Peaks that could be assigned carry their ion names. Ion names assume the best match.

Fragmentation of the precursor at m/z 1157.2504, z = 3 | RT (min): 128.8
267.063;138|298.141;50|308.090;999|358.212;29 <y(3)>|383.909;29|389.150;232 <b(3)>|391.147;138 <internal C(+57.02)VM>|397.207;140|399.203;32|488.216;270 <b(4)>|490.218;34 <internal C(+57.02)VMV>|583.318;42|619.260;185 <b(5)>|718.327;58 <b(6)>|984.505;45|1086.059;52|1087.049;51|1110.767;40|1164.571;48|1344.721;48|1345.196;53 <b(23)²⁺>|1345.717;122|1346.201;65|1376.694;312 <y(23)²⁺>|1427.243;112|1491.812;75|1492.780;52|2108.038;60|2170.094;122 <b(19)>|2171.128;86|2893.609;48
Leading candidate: DIC(+57.02)VMVPSELGVPVFYHILQVEYM(+15.99)YINPK, 0.90
PTMs: carbamidomethylation on C3 and oxidation on M24
Chemical formula: C161H245N35O44S3
Calculated mass: 3468.7172 Da
Explained intensity: 38%
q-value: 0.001
Order not shown by the fragments: D1-C3, P7-L19, Q20-Y23, M24-I26, N27-K29

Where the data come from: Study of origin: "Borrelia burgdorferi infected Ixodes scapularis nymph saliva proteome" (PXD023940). Saliva collected into 2% pilocarpine-PBS; about 2 µg protein digested in-solution with trypsin in 2 M urea, reduced with TCEP, alkylated with iodoacetamide; nanoflow LC-MS/MS on a Q Exactive; spectral counting (NSAF). Conditions of this sample: organism: Ixodes scapularis; material: saliva. Peptides were generated by digestion with trypsin. Data were collected on Q Exactive.